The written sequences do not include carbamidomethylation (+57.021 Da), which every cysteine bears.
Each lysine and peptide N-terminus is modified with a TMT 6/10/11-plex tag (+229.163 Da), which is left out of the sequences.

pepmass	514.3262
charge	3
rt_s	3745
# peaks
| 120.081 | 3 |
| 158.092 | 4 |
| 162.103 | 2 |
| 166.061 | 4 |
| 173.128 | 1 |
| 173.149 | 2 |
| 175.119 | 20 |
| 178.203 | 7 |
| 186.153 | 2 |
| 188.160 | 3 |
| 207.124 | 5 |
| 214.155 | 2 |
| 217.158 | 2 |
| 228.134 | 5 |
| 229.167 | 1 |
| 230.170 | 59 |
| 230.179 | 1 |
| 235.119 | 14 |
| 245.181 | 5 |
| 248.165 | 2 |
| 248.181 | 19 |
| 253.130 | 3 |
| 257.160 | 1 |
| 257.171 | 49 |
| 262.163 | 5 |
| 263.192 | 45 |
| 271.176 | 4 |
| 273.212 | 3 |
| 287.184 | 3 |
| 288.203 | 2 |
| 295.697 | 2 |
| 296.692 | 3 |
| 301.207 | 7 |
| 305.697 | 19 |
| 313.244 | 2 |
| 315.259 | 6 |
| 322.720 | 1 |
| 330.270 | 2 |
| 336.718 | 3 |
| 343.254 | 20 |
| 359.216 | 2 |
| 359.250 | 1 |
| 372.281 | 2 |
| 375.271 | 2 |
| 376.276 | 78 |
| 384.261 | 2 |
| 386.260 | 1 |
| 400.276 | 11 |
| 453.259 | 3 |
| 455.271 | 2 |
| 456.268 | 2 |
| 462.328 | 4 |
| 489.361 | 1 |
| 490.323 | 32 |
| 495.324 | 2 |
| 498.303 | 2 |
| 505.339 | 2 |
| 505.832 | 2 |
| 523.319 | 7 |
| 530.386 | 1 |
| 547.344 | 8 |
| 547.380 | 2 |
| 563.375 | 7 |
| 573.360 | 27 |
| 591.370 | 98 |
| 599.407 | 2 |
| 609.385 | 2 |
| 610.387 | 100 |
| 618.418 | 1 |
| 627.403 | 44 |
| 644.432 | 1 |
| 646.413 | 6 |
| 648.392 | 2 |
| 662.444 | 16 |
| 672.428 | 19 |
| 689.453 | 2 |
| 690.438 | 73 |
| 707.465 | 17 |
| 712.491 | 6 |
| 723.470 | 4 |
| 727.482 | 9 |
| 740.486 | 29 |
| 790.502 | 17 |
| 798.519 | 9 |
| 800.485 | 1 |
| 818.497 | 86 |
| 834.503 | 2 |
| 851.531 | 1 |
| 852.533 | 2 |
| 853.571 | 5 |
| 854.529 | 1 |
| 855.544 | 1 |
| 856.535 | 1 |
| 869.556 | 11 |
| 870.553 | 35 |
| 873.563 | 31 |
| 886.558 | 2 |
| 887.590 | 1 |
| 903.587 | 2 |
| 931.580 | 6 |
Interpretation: LFTVQIPHK 99%
PTMs: only the fixed ones | Elemental formula: C68[13C]8H123N15[15N]2O16 | Calculated mass: 1539.9543 Da | Bonds covered: 8 of 8 | Source protein: Guanine nucleotide-exchange factor SEC12 (Preb, Q9WUQ2) | Position in protein: 264-272 | Species: Mus musculus
Peak labels: 376.276 y1 +K, 257.171 y2(2+) +H, 610.387 y3 +P, 305.697 y3(2+), 723.470 y4 +I, 851.531 y5 +Q, 343.254 b1 +L, 490.323 b2 +F, 591.370 b3 +T, 690.438 b4 +V, 818.497 b5 +Q, 931.580 b6 +I, 359.250 y1-NH3, 495.324 y2-H2O, 834.503 y5-NH3, 573.360 b3-H2O, 672.428 b4-H2O, 800.485 b5-H2O, 315.259 a1, 462.328 a2, 563.375 a3, 662.444 a4, 790.502 a5, 903.587 a6, 207.124 int PH-CO, 228.134 int VQ, 235.119 int PH, 120.081 imm. F, 230.170 tag ion

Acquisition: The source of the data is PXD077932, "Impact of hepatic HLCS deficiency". Sample organism: Mus musculus. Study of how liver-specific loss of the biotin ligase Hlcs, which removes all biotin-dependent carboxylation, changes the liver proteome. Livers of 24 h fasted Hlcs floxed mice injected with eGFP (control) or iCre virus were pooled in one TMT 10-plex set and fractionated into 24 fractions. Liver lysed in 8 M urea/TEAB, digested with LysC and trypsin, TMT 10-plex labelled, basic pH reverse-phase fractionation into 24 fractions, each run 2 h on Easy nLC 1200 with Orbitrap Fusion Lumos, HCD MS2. Sample details: run type: fraction series; material: liver; genotype: Hlcs floxed; time: 24 h fasted; tmt mix: eGFP-injected control and iCre-injected Hlcs liver knockout; fraction: 24. Digest: trypsin. Instrument = Orbitrap Fusion Lumos; fragmentation = HCD.